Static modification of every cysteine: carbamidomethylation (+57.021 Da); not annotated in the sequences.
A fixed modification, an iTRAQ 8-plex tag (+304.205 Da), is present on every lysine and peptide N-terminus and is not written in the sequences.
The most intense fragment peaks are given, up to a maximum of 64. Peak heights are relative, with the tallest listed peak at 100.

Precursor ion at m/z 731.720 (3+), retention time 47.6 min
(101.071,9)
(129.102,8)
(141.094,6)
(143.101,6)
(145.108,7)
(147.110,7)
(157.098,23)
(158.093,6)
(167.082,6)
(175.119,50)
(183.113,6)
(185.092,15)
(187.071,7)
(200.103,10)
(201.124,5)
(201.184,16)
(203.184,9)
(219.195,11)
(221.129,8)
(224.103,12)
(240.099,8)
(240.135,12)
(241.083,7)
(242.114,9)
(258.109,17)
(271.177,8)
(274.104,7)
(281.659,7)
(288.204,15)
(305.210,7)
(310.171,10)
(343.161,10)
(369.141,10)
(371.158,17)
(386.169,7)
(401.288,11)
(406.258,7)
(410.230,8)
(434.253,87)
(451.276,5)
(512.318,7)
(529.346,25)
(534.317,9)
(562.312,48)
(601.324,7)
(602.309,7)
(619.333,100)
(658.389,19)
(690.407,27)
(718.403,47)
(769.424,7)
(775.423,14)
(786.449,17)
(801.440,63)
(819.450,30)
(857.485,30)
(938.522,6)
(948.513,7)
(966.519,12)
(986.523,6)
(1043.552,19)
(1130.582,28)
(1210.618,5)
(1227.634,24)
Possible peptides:
#1 EQGVTFPSGEAQEQLIR, probability 99%
Molecular formula: C88[13C]7H153N26[15N]O32
Monoisotopic mass: 2192.1380 Da
Bonds covered: 16 of 16
Source protein: Fatty acid synthase (Fasn, P12785)
Location: 258-274
What each peak is: y1 at 175.119, y2 at 288.204, y3 at 401.288, y4 at 529.346, y5 at 658.389, y6 at 786.449, y7 at 857.485, y8 at 986.523, y9 at 1043.552, y10 at 1130.582, y11 at 1227.634, b1 at 434.253, b2 at 562.312, b3 at 619.333, b4 at 718.403, b5 at 819.450, b6 at 966.519, y1-17 at 158.093, y2-17 at 271.177, y4-17 at 512.318, y6-17 at 769.424, y11-17 at 1210.618, b3-18 at 601.324, b3-17 at 602.309, b5-18 at 801.440, b6-18 at 948.513, a1 at 406.258, a2 at 534.317, a4 at 690.407, a6 at 938.522, int GV-28 at 129.102, int GV at 157.098, int PS-18 at 167.082, int VT-18 at 183.113, int PS at 185.092, int GE at 187.071, int AQ at 200.103, int VT at 201.124, int PSG-18 at 224.103, int QE-18 at 240.099, int PSG at 242.114, int QE at 258.109, int SGE at 274.104, int PSGE at 371.158, int QEQ at 386.169, imm(Q) at 101.071, cleaved tag at 305.210

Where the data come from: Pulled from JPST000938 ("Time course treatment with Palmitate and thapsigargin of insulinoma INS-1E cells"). Biological source: Rattus rattus. Rat INS-1E insulinoma cells were treated with palmitate or thapsigargin over a time course (0, 4, 16, 24 h) in biological duplicate, each set labelled with iTRAQ 8-plex. The study maps the beta-cell proteome response to lipotoxicity and ER stress. Sample details: material: INS-1E insulinoma cells; strain: INS-1E. Protein cleavage by trypsin. Instrument = LTQ Orbitrap Velos; fragmentation = HCD.